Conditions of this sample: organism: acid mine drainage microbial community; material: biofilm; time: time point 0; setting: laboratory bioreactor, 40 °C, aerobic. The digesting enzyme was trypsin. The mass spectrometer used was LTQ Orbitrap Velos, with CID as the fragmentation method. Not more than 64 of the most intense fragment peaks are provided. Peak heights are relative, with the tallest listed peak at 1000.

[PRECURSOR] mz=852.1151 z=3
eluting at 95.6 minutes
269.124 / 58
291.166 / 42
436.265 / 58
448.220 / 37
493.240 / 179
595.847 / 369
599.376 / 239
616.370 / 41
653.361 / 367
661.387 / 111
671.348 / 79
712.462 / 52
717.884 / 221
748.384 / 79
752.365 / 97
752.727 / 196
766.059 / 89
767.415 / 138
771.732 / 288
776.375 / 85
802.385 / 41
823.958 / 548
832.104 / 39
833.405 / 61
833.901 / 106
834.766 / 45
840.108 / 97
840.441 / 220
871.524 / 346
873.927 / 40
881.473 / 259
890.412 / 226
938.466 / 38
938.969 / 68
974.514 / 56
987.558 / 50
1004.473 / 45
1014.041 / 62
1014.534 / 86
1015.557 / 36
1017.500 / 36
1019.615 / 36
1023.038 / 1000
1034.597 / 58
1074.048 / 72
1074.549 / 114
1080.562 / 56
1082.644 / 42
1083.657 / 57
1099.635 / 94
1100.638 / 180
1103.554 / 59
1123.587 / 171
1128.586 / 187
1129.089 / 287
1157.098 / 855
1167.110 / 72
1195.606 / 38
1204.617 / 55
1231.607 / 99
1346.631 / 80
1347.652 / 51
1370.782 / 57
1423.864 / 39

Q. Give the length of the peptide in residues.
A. Its length is 23 residues.

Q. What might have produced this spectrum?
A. {"QLGPNPWDLVEDRYPIGTIVSGK": "99%"}

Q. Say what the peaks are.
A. GPN internal 269.124, y3 291.166, y9 2+ 436.265, b5-NH3 493.240, y11 2+ 595.847, y12 2+ 653.361, y7 661.387, y13 2+ 717.884, b13-NH3 2+ 752.365, y20 3+ 752.727, y14 2+ 767.415, y21 3+ 771.732, b7-NH3 776.375, y15 2+ 823.958, b14-H2O 2+ 833.405, b14-NH3 2+ 833.901, y9 871.524, y16 2+ 881.473, b8-H2O 890.412, b16-H2O 2+ 938.466, b16-NH3 2+ 938.969, y17 2+ 974.514, y18-H2O 2+ 1014.041, y18-NH3 2+ 1014.534, b18-H2O 2+ 1017.500, y18 2+ 1023.038, y10 1034.597, b19-H2O 2+ 1074.048, b19-NH3 2+ 1074.549, b10-NH3 1103.554, b20-H2O 2+ 1123.587, y20 2+ 1128.586, y20 2+ isotope 1129.089, y21 2+ 1157.098, b21-H2O 2+ 1167.110, b22-H2O 2+ 1195.606, b22 2+ 1204.617, b11-H2O 1231.607, b12-H2O 1346.631